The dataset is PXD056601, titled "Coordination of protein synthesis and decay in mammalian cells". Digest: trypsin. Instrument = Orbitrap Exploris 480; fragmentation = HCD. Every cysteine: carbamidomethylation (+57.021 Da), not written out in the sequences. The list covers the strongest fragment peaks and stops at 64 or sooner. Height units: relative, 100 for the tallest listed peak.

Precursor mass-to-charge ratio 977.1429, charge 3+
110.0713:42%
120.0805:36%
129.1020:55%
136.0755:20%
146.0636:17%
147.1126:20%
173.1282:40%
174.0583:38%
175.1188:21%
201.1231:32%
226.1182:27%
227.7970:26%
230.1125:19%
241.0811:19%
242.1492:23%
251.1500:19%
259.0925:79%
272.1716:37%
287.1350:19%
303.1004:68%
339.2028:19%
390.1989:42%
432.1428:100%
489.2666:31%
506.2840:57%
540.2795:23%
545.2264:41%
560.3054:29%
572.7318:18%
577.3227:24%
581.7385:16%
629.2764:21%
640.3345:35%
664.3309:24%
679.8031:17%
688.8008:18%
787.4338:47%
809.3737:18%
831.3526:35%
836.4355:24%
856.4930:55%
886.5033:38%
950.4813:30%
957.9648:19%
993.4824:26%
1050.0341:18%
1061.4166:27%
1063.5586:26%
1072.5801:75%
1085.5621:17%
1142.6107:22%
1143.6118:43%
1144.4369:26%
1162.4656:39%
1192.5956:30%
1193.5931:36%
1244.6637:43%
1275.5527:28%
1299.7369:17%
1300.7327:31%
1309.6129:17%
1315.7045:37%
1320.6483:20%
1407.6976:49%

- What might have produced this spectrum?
  [+42.0106]-MEELSQALASSFSVSQELNSTAAPHPR, probability 90%

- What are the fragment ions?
  432.14 [b3] | 303.10 [b2] | 506.28 [y4] | 1407.70 [y13] | 110.07 [immonium H] | 545.23 [b4] | 174.06 [b1] | 272.17 [y2] | 1193.59 [y11 isotope] | 120.08 [immonium F] | 831.35 [b7] | 1192.60 [y11] | 950.48 [y9] | 1063.56 [y10] | 993.48 [y19++] | 836.44 [y8] | 577.32 [y5] | 175.12 [y1] | 1320.65 [y12] | 957.96 [y18++] | 287.14 [int. SQA] | 1050.03 [y20++] | 146.06 [a1] | 1085.56 [y21++]

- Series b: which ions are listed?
  b1, b2, b3, b4 and b7.

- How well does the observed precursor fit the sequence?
  The error is +5.0 ppm relative to the theoretical m/z of 977.1381.

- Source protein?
  Snurportin-1 (Snupn, Q80W37), residues 1 to 27.